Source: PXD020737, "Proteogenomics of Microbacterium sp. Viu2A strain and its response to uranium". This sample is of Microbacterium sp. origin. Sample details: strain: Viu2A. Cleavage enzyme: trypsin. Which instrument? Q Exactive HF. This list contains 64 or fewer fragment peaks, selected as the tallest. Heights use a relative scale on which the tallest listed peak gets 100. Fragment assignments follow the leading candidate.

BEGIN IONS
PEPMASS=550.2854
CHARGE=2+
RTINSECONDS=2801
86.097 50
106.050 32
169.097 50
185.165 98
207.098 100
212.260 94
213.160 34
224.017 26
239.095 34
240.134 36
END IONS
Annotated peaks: immonium L/I 86.10, y1 106.05, int(PA) 169.10, a2 185.17, y2 207.10, b2 213.16, int(PAA) 240.13
Best candidate: LVPAAPDTGATS
Posterior probability: 90%
Not ruled out: nothing close
Modifications: none
Calculated monoisotopic mass: 1098.5557 Da
Explained intensity: 72%
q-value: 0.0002
Neutral mass: 1098.556 Da
Order not fixed by the main ion series: L1-V2, P3-A10